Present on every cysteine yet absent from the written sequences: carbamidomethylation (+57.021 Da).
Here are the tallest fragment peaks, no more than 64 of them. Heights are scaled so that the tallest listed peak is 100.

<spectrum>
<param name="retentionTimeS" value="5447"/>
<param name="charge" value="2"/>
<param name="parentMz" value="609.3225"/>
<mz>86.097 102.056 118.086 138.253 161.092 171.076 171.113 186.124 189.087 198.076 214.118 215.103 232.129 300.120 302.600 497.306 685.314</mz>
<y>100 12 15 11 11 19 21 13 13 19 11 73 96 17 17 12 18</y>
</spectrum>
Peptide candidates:
  STEATAAALGINV | 0.90
Modifications: none
Chemical formula: C51H88N14O20
Theoretical neutral mass: 1216.6299 Da
Share of listed intensity explained: 85%
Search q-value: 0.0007
Residues whose order the peaks leave open: S1-T2, E3-I11
Peak identities: {"y1": 118.086, "y2": 232.129, "b2": 189.087, "y2-H2O": 214.118, "y2-NH3": 215.103, "b2-H2O": 171.076, "b3-H2O": 300.120, "b8-H2O": 685.314, "a2": 161.092, "internal LG": 171.113, "immonium L/I": 86.097, "immonium E": 102.056}

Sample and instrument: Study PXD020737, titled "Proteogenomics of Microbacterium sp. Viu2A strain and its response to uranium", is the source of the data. Taxon: Microbacterium sp. The sample: strain: Viu2A. The protein sample was treated with trypsin for digestion. For these measurements the instrument was Q Exactive HF.